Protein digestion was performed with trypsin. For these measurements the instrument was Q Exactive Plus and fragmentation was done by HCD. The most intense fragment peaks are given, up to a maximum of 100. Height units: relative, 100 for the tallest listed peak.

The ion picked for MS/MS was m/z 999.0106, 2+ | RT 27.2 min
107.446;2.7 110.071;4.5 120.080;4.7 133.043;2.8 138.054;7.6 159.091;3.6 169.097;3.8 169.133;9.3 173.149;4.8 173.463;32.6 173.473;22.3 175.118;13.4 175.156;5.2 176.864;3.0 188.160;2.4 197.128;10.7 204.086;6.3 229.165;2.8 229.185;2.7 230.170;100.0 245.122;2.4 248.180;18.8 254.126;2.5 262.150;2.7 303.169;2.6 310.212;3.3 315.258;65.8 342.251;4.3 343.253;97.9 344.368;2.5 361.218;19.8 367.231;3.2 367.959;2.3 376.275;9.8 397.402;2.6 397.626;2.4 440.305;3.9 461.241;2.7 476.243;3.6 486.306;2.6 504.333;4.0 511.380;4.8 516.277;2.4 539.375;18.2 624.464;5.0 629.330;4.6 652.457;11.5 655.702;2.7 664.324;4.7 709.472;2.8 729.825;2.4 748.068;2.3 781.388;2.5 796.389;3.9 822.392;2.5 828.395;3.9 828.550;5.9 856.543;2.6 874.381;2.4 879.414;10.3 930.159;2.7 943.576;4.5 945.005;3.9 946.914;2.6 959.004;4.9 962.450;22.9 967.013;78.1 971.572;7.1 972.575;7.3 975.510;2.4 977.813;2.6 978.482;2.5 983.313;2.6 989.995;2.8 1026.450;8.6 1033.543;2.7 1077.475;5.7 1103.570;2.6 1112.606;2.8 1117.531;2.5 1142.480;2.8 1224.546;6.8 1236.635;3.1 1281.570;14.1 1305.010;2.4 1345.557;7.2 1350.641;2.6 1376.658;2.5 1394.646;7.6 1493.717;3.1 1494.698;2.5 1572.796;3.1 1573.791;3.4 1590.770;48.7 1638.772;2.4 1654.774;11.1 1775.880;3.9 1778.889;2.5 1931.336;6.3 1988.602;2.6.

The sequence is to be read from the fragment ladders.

At charge 2+, a precursor m/z of 999.0106 gives a neutral mass of 1996.007 Da.

The y series is read from the C-terminus and starts from water plus a proton (19.018):
y1 175.118: +156.100 = R
y2 262.150: +87.032 = S
y3 361.218: +99.068 = V
y4 476.243: +115.025 = D
y6 664.324: +188.081 = a gap (could be G + M, or S + T, in either order)
y8 822.392: +158.068 = a gap (could be A + S, or G + T, in either order)
y9 879.414: +57.022 = G
y10 1026.450: +147.036 = M(+15.99)
y 1345.557: +319.107 = a stretch of undetermined residues
y 1654.774: +309.217 = a stretch of undetermined residues
Step from the final y ion to the whole peptide (MH+): 342.24 = L/I with the terminal +229.16

b series (read from the N-terminus; start 1.007, a proton):
b1 343.253: +342.246 = L/I with the terminal +229.16
b2 440.305: +97.052 = P
b3 539.375: +99.070 = V
b4 652.457: +113.082 = L/I
b5 709.472: +57.015 = G
b6 856.543: +147.071 = F
b7 971.572: +115.029 = D

So far the sequence reads [+229.1629]-LPVLGFDM[+15.9949]G[gap 158.068][gap 188.081]DVSR, with masses in place of the unread parts. I and L are not distinguished.

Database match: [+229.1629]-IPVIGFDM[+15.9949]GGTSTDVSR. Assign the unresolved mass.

158.068: GT, 158.069 by calculation
188.081: ST, 188.080 by calculation
Its calculated mass is 1996.014 Da, and the precursor gives 1996.007.

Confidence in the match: firm, 99%
Ions assigned:
m/z 120.080: immonium F
m/z 175.118: y1
m/z 230.170: cleaved tag
m/z 245.122: y2-NH3
m/z 262.150: y2
m/z 310.212: PVI internal
m/z 315.258: a1
m/z 343.253: b1
m/z 361.218: y3
m/z 367.231: PVIG internal
m/z 440.305: b2
m/z 476.243: y4
m/z 511.380: a3
m/z 539.375: b3
m/z 624.464: a4
m/z 629.330: PVIGFD internal
m/z 652.457: b4
m/z 664.324: y6
m/z 709.472: b5
m/z 729.825: y14++
m/z 822.392: y8
m/z 828.550: a6
m/z 856.543: b6
m/z 879.414: y9
m/z 943.576: a7
m/z 962.450: y10-CH4SO
m/z 967.013: parent-CH4SO++
m/z 971.572: b7
m/z 972.575: b7 M+1
m/z 1026.450: y10
m/z 1077.475: y11-CH4SO
m/z 1224.546: y12-CH4SO
m/z 1281.570: y13-CH4SO
m/z 1345.557: y13
m/z 1394.646: y14-CH4SO
m/z 1493.717: y15-CH4SO
m/z 1572.796: b14-CH4SO
m/z 1573.791: b14-CH4SO M+1
m/z 1590.770: y16-CH4SO
m/z 1654.774: y16